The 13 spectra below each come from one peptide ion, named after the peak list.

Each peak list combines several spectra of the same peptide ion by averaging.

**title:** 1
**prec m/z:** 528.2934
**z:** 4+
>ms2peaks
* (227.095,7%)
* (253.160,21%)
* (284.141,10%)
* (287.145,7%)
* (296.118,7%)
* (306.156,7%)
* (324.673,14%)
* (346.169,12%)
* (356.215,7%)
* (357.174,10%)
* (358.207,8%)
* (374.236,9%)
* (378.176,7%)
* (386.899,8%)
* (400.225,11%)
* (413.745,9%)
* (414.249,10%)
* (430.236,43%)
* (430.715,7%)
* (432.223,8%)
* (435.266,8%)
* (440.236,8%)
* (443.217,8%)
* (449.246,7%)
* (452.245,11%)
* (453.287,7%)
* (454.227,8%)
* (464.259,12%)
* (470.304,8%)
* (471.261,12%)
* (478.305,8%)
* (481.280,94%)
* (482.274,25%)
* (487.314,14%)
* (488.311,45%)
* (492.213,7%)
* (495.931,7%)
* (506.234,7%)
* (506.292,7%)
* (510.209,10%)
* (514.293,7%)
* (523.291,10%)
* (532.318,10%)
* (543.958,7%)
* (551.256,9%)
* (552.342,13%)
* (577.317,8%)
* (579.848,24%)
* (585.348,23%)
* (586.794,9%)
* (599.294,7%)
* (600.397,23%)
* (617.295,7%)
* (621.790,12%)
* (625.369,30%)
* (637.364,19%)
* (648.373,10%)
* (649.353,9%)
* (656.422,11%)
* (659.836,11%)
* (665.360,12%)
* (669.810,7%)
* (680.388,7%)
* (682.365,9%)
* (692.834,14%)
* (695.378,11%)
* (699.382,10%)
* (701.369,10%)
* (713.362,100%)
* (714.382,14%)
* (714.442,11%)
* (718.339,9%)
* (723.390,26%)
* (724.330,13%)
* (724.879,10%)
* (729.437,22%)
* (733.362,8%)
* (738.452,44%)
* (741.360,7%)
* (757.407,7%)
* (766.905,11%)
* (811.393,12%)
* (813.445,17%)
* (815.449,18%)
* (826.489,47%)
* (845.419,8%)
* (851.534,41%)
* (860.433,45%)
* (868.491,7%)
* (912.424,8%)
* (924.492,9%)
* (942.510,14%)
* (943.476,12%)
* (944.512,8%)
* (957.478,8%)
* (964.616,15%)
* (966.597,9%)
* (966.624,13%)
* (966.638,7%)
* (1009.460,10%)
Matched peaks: {"b(4)": 481.280, "y(4)": 488.311, "y(6)": 738.452, "y(7)": 851.534, "y(5)": 625.369, "y(13)++": 723.390, "y(10)++": 579.848, "b(2)-NH3": 253.160, "y(11)++": 637.364, "y(15)++": 815.449, "y(8)": 964.616, "b(6)-NH3++": 324.673, "y(13)-H2O++": 714.382, "b(4)-NH3": 464.259, "b(6)": 665.360, "b(12)-NH3++": 621.790, "y(14)++": 766.905, "b(10)": 1009.460, "y(10)+++": 386.899, "y(4)-H2O": 470.304, "y(15)+++": 543.958, "a(4)": 453.287, "b(14)+++": 495.931}
First choice: LRPNPSGDN(deam)GHLLLHSLLR
ID confidence: secure

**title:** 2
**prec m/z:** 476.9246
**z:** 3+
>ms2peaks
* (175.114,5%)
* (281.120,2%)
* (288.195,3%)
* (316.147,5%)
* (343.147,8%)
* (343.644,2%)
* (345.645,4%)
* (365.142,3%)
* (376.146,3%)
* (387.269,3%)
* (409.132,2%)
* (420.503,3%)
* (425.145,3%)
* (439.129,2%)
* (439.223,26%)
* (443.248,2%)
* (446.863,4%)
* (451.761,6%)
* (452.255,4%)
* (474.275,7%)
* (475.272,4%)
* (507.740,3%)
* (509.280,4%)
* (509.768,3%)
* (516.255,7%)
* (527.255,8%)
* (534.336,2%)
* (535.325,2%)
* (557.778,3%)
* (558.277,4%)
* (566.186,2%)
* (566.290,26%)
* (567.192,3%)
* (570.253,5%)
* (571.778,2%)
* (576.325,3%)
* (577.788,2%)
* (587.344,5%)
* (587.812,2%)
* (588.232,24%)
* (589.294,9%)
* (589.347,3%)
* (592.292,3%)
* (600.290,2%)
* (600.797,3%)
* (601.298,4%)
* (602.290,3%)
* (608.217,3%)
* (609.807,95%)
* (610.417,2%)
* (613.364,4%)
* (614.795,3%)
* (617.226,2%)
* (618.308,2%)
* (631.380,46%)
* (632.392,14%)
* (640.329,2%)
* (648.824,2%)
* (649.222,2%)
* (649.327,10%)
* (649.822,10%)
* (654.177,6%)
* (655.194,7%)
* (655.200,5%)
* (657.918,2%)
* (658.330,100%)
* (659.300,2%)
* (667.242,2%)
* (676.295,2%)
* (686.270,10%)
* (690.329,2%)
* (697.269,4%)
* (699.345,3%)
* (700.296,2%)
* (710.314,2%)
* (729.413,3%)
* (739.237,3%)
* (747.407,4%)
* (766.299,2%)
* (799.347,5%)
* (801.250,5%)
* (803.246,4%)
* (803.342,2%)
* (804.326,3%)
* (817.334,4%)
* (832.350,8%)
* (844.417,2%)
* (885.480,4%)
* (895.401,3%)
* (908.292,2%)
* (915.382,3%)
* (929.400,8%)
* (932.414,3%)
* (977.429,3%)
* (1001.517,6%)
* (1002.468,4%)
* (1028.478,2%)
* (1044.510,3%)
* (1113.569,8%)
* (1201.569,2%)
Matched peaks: {"y(11)++": 658.330, "y(10)++": 609.807, "y(5)": 631.380, "b(8)-H2O++": 439.223, "y(9)++": 566.290, "y(5) M+1": 632.392, "y(11)-NH3++": 649.822, "y(11)-H2O++": 649.327, "b(5)": 527.255, "y(9)-H2O": 1113.569, "int RDPF": 516.255, "y(7)++": 451.761, "y(1)": 175.114, "int PSNDR": 570.253, "y(10)-NH3++": 601.298, "y(8)++": 509.280, "y(7)-NH3": 885.480, "y(9)-NH3++ M+1": 558.277, "y(7)++ M+1": 452.255, "y(9)-NH3++": 557.778, "y(3)": 387.269, "b(8)": 895.401, "y(2)": 288.195, "y(6)-NH3": 729.413, "y(10)-H2O++": 600.797, "y(4)": 534.336, "y(10)-NH3": 1201.569, "y(7)-NH3++": 443.248}
First choice: LPSNDRDPFVLR
ID confidence: secure

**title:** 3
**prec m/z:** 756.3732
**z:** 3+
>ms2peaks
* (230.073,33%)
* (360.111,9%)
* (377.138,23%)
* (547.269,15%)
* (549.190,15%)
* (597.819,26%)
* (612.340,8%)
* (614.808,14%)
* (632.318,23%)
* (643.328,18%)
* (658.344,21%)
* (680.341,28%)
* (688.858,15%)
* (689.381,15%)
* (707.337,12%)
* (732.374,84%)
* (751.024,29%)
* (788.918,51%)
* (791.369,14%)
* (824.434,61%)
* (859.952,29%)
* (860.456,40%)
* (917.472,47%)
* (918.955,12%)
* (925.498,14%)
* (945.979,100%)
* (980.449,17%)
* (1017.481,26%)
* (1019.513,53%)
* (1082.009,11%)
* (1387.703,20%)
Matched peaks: {"y(18)++": 945.979, "y(13)++": 732.374, "y(15)++": 824.434, "y(19)++": 1019.513, "y(14)++": 788.918, "y(17)++": 917.472, "y(16)++ M+1": 860.456, "b(2)": 230.073, "y(16)++": 859.952, "y(12)-NH3++": 680.341, "b(3)": 377.138, "y(11)++": 632.318, "y(8)": 980.449, "b(5)": 549.190, "y(12)++": 688.858, "y(9)++": 547.269, "b(3)-NH3": 360.111}
First choice: NDFGDAAISIAVLHHLSTDDR
ID confidence: secure

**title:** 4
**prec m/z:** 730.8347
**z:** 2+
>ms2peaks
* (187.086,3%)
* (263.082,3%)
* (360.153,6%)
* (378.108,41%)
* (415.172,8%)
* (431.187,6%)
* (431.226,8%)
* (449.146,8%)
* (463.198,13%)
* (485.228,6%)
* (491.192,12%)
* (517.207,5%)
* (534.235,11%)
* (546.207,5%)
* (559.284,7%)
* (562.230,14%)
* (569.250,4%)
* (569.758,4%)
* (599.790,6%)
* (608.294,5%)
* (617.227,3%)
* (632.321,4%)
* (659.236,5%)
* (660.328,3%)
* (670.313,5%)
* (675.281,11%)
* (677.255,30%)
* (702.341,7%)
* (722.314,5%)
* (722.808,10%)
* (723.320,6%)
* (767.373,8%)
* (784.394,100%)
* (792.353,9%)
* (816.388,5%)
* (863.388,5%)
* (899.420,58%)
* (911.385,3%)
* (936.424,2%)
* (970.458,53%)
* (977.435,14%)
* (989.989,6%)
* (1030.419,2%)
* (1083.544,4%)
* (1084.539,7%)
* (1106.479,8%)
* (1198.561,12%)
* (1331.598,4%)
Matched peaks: {"y(6)": 784.394, "y(7)": 899.420, "y(8)": 970.458, "b(3)": 378.108, "b(6)": 677.255, "b(5)": 562.230, "a(4)": 463.198, "b(4)": 491.192, "y(10)": 1198.561, "a(5)": 534.235, "int DLAD": 415.172, "y(6)-NH3": 767.373, "y(3)": 431.226, "y(4)": 559.284, "y(10)++": 599.790, "int MDLA": 431.187, "int MDL": 360.153, "y(5)-NH3": 670.313, "b(6)-H2O": 659.236, "precursor-NH3++": 722.314, "y(9)": 1083.544, "b(2)": 263.082, "b(9)": 1030.419}
First choice: MMDLADPQQQQR
ID confidence: secure

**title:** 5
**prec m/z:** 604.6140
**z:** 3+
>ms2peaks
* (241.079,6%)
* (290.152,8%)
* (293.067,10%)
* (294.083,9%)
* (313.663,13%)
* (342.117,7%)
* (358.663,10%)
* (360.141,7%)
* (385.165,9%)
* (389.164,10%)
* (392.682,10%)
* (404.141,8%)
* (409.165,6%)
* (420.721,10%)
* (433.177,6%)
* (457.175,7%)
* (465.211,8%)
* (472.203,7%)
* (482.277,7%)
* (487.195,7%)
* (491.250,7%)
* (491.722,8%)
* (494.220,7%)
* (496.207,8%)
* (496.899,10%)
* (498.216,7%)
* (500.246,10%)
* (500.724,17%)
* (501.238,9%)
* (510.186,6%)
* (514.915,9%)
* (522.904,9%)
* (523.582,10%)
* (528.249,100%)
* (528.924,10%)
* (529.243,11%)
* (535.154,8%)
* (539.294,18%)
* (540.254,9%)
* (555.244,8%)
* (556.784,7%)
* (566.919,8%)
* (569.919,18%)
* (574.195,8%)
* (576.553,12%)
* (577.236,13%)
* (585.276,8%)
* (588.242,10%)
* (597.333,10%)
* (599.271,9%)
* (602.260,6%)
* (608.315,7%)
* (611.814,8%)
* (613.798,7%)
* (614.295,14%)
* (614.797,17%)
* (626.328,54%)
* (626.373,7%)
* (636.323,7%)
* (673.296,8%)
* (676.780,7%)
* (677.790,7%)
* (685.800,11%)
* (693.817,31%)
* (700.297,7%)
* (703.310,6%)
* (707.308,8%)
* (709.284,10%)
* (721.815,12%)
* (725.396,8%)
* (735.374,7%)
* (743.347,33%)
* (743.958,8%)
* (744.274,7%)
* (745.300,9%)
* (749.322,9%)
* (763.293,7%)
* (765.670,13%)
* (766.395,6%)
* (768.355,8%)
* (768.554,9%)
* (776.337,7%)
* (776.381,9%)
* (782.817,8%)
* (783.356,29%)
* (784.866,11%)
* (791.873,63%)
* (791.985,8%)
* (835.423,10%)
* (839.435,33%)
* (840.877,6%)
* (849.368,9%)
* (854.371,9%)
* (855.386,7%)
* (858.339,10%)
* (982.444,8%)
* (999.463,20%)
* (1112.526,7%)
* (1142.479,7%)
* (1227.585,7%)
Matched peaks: {"y(14)+++": 528.249, "y(14)++": 791.873, "y(6)": 626.328, "y(13)++": 743.347, "y(8)": 839.435, "y(12)++": 693.817, "y(14)-NH3++": 783.356, "y(9)": 999.463, "y(5)": 539.294, "y(6)++": 313.663, "y(9)++": 500.246, "y(15)++": 849.368, "y(9)-NH3": 982.444, "y(9)-NH3++": 491.722, "y(7)": 725.396, "y(10)++": 556.784, "y(4)": 482.277, "y(6)-H2O": 608.315, "y(11)++": 613.798, "y(10)": 1112.526, "y(15)-NH3++": 840.877, "b(4)-NH3": 409.165}
First choice: NDPVC(cam)NLC(cam)NVSGHVAR
ID confidence: secure

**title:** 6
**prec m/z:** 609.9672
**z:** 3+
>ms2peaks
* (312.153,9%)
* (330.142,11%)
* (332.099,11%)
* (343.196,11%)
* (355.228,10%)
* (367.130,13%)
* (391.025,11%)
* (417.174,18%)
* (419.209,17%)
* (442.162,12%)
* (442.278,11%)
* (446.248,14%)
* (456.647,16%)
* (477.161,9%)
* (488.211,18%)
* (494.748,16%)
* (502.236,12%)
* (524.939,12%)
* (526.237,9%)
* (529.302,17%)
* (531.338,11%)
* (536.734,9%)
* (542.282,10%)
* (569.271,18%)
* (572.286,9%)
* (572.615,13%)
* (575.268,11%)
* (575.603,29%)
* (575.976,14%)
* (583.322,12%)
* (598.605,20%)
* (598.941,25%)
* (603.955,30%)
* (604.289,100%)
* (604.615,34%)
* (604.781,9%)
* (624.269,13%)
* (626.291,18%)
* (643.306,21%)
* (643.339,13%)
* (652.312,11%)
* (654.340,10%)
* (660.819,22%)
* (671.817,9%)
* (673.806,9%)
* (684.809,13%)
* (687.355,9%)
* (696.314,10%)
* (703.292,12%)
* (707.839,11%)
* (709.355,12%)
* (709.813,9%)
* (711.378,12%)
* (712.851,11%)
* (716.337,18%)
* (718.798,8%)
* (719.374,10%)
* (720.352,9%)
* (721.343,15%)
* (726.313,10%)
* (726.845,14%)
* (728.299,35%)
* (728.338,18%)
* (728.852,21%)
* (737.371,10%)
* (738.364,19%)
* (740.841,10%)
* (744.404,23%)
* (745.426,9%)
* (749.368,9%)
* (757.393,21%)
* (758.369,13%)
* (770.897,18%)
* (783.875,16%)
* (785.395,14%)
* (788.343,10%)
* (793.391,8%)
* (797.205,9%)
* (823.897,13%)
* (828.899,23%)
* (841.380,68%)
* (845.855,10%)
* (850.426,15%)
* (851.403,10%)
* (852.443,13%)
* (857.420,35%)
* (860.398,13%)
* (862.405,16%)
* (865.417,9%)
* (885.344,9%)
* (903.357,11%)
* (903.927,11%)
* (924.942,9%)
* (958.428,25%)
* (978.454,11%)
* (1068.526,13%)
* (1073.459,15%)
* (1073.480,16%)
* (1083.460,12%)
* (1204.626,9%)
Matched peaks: {"precursor-NH3+++": 604.289, "y(7)": 841.380, "y(15)++": 857.420, "y(6)": 728.299, "precursor-NH3+++ M+1": 604.615, "precursor-H2O+++": 603.955, "y(14)++": 828.899, "y(12)++": 728.852, "b(12)-NH3++": 643.306, "b(13)++": 716.337, "y(9)-H2O": 1073.480, "b(8)": 850.426, "y(13)++": 785.395, "b(6)": 624.269, "a(7)": 709.355, "b(13)-NH3++": 707.839, "y(8)": 978.454, "b(7)": 737.371, "b(10)-NH3++": 542.282, "b(7)-H2O": 719.374, "b(7)-NH3": 720.352, "y(10)": 1204.626, "y(4)": 526.237}
First choice: NGSLHDLLHLSDEYSK
ID confidence: secure

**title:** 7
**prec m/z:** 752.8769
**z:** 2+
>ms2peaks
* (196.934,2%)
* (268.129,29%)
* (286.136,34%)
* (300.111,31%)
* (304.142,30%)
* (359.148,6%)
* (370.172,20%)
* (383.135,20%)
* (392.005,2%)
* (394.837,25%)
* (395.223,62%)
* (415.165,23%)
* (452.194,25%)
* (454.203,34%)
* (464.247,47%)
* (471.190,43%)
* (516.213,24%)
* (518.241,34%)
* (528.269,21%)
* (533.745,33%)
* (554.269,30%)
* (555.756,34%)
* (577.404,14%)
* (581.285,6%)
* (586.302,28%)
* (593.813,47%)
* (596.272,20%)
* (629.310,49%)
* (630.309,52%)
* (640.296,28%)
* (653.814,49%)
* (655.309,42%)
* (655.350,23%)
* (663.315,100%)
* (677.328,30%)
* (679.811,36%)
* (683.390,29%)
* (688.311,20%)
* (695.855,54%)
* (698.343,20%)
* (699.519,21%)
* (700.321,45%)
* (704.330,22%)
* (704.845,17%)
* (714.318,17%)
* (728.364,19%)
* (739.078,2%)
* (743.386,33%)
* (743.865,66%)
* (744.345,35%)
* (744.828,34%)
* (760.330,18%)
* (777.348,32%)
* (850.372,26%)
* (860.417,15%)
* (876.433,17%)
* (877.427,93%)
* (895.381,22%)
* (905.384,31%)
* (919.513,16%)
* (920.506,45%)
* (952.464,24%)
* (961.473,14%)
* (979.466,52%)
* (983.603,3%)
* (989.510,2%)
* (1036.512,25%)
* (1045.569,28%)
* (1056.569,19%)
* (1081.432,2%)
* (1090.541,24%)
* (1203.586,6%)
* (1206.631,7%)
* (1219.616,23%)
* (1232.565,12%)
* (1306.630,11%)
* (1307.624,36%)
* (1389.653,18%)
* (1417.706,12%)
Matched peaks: {"y(5)": 663.315, "precursor-H2O++": 743.865, "y(3)": 395.223, "b(9)": 979.466, "b(6)": 629.310, "y(11)++": 653.814, "int IVNH": 464.247, "b(12)++": 679.811, "precursor-NH3++": 744.345, "b(3)": 286.136, "b(10)++": 555.756, "y(6)": 777.348, "b(3)-H2O": 268.129, "b(5)": 516.213, "y(9)": 1090.541, "b(4)": 415.165, "y(10)": 1219.616, "y(12)++": 704.330, "b(7)": 728.364, "y(12)-H2O": 1389.653, "y(6)-NH3": 760.330, "y(7)": 876.433, "b(9)-H2O": 961.473, "y(11)": 1306.630, "y(8)": 989.510}
First choice: PTSETIVNHMFTK
ID confidence: secure

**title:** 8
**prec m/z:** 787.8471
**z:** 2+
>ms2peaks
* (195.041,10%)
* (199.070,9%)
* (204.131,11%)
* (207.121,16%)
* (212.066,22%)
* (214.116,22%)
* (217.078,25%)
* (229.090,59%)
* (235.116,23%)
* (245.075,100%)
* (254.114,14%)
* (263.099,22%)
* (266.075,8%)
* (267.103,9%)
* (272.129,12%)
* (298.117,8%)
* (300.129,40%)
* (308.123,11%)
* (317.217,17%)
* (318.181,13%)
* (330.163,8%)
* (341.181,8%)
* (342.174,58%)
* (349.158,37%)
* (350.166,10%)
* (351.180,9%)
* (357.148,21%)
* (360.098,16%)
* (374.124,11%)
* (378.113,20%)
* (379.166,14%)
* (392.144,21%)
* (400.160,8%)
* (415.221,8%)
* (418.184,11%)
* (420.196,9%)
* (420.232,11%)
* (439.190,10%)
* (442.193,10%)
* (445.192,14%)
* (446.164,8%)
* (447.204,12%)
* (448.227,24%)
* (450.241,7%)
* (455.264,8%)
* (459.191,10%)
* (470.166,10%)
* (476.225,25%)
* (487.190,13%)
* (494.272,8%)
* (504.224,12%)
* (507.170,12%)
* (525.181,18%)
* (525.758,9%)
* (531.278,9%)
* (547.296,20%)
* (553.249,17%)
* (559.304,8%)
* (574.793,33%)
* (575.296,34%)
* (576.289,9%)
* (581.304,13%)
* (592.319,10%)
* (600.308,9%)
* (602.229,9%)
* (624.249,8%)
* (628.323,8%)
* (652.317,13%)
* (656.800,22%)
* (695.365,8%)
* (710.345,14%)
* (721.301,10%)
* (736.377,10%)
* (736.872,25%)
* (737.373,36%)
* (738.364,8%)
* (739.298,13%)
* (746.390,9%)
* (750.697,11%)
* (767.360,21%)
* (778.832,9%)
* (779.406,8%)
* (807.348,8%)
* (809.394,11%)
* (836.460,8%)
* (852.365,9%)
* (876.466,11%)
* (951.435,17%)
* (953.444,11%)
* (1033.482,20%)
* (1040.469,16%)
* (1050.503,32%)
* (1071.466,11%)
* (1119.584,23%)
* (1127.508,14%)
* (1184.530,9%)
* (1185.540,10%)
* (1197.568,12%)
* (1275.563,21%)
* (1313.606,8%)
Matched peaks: {"y(2)-H2O": 245.075, "b(2)": 229.090, "b(3)": 300.129, "int PHN": 349.158, "b(10)": 1050.503, "b(9)++": 476.225, "int PHNV": 448.227, "b(12)++": 656.800, "b(2)-NH3": 212.066, "b(4)": 357.148, "int FDE": 392.144, "y(11)": 1275.563, "b(10)-NH3": 1033.482, "y(3)": 378.113, "int PHNVV": 547.296, "y(4)": 525.181, "b(9)": 951.435, "y(3)-H2O": 360.098, "b(5)-NH3": 487.190, "b(11)": 1197.568, "a(3)": 272.129, "b(5)": 504.224, "y(4)-H2O": 507.170, "y(9)": 1071.466, "b(8)-NH3++": 418.184, "int PHN M+1": 350.166, "int HNV": 351.180, "b(8)": 852.365, "b(10)++": 525.758, "precursor-H2O++": 778.832, "y(5)": 624.249, "int HNVV": 450.241}
First choice: NNAGFPHNVVFDED
ID confidence: secure

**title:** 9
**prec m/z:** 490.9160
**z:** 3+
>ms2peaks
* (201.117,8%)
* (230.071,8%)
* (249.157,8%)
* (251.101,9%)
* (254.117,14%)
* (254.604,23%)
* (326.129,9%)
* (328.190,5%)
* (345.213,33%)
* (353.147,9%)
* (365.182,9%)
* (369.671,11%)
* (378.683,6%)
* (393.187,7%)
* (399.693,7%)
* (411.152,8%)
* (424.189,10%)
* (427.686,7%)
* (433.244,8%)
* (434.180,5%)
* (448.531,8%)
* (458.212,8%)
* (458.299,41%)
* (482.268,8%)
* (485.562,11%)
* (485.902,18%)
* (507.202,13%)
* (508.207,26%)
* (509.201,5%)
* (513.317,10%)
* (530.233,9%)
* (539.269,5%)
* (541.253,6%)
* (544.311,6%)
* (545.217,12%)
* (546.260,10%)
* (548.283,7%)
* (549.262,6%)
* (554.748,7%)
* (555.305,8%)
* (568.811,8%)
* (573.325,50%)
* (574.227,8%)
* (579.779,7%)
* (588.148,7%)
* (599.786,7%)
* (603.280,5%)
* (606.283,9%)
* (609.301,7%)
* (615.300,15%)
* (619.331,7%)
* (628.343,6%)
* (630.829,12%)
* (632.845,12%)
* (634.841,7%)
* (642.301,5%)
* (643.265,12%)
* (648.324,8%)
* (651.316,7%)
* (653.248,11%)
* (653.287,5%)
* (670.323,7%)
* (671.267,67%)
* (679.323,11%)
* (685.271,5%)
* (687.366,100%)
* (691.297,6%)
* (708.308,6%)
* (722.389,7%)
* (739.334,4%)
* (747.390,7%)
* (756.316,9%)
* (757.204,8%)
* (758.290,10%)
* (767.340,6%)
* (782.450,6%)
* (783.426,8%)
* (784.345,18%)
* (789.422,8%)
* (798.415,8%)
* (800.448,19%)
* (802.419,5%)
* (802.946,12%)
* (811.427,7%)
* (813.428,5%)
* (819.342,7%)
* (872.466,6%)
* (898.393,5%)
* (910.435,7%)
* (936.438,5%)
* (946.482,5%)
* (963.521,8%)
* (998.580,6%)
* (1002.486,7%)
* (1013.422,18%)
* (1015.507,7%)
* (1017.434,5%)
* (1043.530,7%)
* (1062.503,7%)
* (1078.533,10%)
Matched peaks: {"y(6)": 687.366, "b(6)": 671.267, "y(5)": 573.325, "y(4)": 458.299, "y(3)": 345.213, "b(5)": 508.207, "b(5)++": 254.604, "y(7)": 800.448, "b(7)": 784.345, "b(9)": 1013.422, "b(9)++": 507.202, "a(6)": 643.265, "b(6)-H2O": 653.248, "y(9)": 1078.533, "a(4)": 365.182, "int ND": 230.071, "y(7)-NH3": 783.426, "y(8)": 963.521, "int GTHN(deam)": 411.152, "y(8)++": 482.268, "y(5)-H2O": 555.305, "b(10)-H2O++": 554.748, "y(6)-NH3": 670.323, "b(4)": 393.187, "y(10)-NH3++": 599.786, "b(7)-NH3": 767.340, "y(7)-H2O": 782.450, "y(8)-NH3": 946.482, "b(8)": 898.393, "y(3)-NH3": 328.190}
First choice: PGTHN(deam)YLNDLVAR
ID confidence: secure

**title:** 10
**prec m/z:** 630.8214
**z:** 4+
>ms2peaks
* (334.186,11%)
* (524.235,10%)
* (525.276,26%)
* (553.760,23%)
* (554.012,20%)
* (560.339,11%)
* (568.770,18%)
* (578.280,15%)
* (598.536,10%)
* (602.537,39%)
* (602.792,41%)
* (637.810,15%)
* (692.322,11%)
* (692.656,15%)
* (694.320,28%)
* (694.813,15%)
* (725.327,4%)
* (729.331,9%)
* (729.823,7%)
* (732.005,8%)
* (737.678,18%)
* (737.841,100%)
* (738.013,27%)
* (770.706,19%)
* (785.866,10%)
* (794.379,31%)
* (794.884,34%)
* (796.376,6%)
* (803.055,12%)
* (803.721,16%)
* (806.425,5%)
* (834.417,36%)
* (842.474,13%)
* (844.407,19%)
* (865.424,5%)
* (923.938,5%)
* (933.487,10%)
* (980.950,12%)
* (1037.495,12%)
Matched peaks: {"y(12)++": 737.841, "y(20)++++ M+1": 602.792, "y(20)++++": 602.537, "b(7)": 834.417, "y(13)++ M+1": 794.884, "y(13)++": 794.379, "y(11)++": 694.320, "y(18)+++ M+1": 738.013, "y(4)": 525.276, "y(19)+++": 770.706, "y(18)+++": 737.678, "y(9)++": 568.770, "y(19)++++": 578.280, "y(11)++ M+1": 694.813, "y(20)+++": 803.055, "y(17)++": 1037.495, "y(16)++": 980.950, "b(5)": 560.339, "int PVH": 334.186, "b(8)": 933.487, "y(13)-NH3++": 785.866, "y(12)-NH3++": 729.331, "y(12)-NH3++ M+1": 729.823, "a(7)": 806.425, "y(15)++": 923.938, "y(7)": 865.424}
First choice: LPVHINC(cam)VISNHDRPQDNHVR
ID confidence: secure

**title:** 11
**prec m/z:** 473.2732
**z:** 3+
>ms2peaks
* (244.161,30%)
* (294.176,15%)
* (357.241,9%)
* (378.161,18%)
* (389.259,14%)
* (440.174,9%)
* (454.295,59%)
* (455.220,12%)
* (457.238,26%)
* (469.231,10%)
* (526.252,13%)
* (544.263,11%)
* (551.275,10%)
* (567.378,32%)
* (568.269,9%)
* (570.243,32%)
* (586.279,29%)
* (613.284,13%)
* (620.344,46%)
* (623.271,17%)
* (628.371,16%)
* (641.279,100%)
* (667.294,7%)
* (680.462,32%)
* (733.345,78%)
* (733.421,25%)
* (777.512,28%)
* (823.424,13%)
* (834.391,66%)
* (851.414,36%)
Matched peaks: {"b(7)": 641.279, "b(9)-NH3": 834.391, "y(4)": 454.295, "b(9)": 851.414, "y(6)": 680.462, "b(6)": 570.243, "y(5)": 567.378, "y(2)": 244.161, "y(7)": 777.512, "b(7)-H2O": 623.271, "y(7)++": 389.259, "a(7)": 613.284, "a(9)": 823.424, "b(5)": 455.220, "int PGDAPL": 551.275, "y(3)": 357.241}
First choice: N(deam)GKPGDAPLLPLPK
ID confidence: secure

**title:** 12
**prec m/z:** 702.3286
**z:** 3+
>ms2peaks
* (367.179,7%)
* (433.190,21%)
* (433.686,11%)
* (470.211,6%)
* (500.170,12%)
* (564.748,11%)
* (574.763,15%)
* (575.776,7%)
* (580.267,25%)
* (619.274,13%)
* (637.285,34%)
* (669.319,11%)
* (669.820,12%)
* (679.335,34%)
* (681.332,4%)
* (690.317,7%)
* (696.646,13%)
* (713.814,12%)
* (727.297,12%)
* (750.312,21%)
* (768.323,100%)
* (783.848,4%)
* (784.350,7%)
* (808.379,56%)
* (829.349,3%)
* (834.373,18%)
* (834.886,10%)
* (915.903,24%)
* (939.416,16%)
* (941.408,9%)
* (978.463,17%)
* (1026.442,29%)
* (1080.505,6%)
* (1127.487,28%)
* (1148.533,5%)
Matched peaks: {"b(7)": 768.323, "y(7)": 808.379, "b(6)": 637.285, "y(6)": 679.335, "y(9)": 1026.442, "y(10)": 1127.487, "y(5)": 580.267, "b(17)++": 915.903, "b(7)-H2O": 750.312, "b(8)++": 433.190, "b(9)": 978.463, "y(8)": 939.416, "b(11)-H2O++": 574.763, "precursor-NH3+++": 696.646, "b(6)-H2O": 619.274, "b(13)++": 713.814, "y(12)++ M+1": 669.820, "b(8)++ M+1": 433.686, "y(12)++": 669.319, "y(8)++": 470.211, "b(11)-H2O": 1148.533}
First choice: LHDPSSMPITSMEVSMSQK
ID confidence: secure

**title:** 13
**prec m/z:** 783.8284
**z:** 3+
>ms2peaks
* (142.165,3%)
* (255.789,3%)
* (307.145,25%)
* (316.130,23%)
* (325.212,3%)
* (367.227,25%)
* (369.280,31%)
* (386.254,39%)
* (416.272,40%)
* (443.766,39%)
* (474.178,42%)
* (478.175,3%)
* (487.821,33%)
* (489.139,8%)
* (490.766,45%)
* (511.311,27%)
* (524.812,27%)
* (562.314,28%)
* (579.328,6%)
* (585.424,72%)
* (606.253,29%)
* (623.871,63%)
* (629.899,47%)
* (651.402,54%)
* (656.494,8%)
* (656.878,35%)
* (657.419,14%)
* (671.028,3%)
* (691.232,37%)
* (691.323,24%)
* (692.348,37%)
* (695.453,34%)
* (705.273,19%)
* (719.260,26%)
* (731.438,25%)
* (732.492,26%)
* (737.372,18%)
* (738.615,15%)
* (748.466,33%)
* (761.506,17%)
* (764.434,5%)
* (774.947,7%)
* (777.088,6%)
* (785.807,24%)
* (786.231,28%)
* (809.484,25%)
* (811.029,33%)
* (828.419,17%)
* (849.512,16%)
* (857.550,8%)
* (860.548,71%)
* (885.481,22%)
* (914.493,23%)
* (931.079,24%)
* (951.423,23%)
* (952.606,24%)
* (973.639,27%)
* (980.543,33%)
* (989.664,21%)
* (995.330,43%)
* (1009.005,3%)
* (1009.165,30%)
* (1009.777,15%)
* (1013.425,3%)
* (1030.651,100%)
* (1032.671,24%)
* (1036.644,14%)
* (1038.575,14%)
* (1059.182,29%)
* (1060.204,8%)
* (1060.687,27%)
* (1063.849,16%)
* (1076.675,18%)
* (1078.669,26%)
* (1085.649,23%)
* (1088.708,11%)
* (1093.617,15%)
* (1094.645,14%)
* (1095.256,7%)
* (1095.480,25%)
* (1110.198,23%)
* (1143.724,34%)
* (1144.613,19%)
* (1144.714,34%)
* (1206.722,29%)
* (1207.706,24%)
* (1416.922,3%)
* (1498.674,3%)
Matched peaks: {"y(10)": 1030.651, "y(5)": 585.424, "y(8)": 860.548, "b(12)-H2O++": 651.402, "b(9)++": 490.766, "y(11) M+1": 1144.714, "y(11)": 1143.724, "b(9)": 980.543, "y(20)++": 1059.182, "b(11)": 1206.722, "y(9)": 973.639, "y(6)": 732.492, "b(16)++": 809.484, "b(11) M+1": 1207.706, "b(3)-H2O": 316.130, "b(10)": 1093.617, "b(20)-H2O++": 1036.644}
First choice: MTTLLGIHLILLGLGAFLLVLK
ID confidence: probable

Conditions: The sample was sourced from Zea mays. Fragment ions were generated by CID.